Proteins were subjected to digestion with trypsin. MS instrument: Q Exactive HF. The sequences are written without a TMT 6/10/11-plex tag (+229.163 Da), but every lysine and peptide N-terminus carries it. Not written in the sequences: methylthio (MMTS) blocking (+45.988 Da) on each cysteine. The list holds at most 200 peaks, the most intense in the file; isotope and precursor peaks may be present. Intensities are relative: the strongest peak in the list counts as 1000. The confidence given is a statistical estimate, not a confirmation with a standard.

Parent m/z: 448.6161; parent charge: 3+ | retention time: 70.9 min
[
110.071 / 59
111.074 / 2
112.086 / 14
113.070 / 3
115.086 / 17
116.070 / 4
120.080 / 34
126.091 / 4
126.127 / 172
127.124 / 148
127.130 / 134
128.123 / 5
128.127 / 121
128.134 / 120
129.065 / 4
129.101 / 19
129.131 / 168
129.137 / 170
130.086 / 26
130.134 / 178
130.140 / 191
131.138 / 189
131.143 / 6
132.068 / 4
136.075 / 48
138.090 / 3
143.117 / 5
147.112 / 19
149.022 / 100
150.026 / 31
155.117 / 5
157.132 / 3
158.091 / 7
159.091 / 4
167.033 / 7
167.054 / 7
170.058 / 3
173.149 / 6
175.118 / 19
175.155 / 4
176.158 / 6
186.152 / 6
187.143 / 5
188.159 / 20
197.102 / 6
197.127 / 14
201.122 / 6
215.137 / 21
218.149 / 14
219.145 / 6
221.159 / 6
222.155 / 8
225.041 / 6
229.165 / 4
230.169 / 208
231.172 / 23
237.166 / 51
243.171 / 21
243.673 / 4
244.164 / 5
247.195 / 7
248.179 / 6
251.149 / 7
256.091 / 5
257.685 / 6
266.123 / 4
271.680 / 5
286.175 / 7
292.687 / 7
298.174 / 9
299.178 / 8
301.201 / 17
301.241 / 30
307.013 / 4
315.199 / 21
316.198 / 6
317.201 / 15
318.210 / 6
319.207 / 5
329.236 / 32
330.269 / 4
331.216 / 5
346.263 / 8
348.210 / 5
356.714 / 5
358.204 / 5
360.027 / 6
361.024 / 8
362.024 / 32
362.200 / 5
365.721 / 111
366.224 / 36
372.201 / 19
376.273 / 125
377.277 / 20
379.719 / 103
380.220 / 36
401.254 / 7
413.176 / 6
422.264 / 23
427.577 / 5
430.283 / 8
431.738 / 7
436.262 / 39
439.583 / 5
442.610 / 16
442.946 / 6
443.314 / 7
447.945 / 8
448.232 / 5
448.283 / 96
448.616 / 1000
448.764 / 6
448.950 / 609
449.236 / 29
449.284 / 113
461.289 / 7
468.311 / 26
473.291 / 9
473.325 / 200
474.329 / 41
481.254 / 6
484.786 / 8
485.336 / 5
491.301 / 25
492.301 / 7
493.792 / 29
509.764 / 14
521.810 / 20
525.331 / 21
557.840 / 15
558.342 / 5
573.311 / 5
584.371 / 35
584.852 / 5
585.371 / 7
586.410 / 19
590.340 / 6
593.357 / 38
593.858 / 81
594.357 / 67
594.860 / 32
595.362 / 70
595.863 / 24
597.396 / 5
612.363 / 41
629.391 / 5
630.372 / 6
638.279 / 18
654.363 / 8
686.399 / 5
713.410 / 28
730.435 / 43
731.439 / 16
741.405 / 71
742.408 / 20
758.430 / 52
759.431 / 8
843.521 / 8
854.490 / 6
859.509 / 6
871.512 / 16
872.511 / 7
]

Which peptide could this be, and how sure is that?
VRGSEIPK - secure

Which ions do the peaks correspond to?
imm R-NH3 = 112.086; reporter = 126.127; reporter = 127.124; reporter = 127.130; reporter = 128.123; reporter = 128.127; reporter = 128.134; reporter = 129.131; reporter = 129.137; reporter = 130.134; reporter = 130.140; reporter = 131.138; reporter = 131.143; cleaved tag = 230.169; cleaved tag 13C = 231.172; y2 2+ = 237.166; b2 2+ = 243.171; b2 2+ 13C = 243.673; b3 2+ = 271.680; a1 = 301.241; b4 2+ = 315.199; b1 = 329.236; y1 = 376.273; y1 13C = 377.277; b5 2+ = 379.719; b5 2+ 13C = 380.220; b6 2+ = 436.262; parent-H2O 3+ = 442.610; parent-H2O 3+ 13C = 442.946; parent 3+ = 448.616; parent 3+ 13C = 448.950; parent 3+ 13C2 = 449.284; b2-NH3 = 468.311; y2 = 473.325; y2 13C = 474.329; b7 2+ = 484.786; b2 = 485.336; b3-NH3 = 525.331; y3 = 586.410; b4-NH3 = 612.363; b4 = 629.391; a5 = 730.435; a5 13C = 731.439; b5-NH3 = 741.405; b5-NH3 13C = 742.408; b5 = 758.430; b5 13C = 759.431; a6 = 843.521; b6-NH3 = 854.490; y6 = 859.509; b6 = 871.512; b6 13C = 872.511

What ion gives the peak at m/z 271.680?
It is b3 2+ at m/z 271.680: the first 3 residues (VRG), charge 2+.

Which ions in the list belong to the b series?
b1, b2, b3, b4, b5, b6 and b7.

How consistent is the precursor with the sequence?
The calculated m/z is 448.6186, so the error is -5.5 ppm.

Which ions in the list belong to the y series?
y1, y2, y3 and y6.